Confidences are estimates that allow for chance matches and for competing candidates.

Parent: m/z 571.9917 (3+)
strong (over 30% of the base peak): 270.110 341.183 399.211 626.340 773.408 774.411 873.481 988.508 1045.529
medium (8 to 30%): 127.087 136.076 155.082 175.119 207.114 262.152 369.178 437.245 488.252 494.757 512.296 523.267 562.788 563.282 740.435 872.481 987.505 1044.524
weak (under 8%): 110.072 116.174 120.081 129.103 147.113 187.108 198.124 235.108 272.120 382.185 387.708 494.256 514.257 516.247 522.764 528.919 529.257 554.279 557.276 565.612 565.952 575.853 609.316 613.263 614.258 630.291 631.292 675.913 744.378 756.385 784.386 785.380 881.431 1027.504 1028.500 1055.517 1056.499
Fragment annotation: none made
Plausible peptides: unassigned
Neutral mass: 1712.953 Da

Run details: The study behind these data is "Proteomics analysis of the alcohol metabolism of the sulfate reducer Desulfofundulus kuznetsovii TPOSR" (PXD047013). The sample analysed here came from Desulfofundulus sp. TPOSR. Experimental condition: strain: TPOSR (DSM 110707); genome: GCF_011393055.1; material: cells; treatment: lactate (20 mM) as electron donor; time: mid-exponential phase. Proteins were cut into peptides with trypsin. These are HCD spectra acquired on Orbitrap Exploris 480.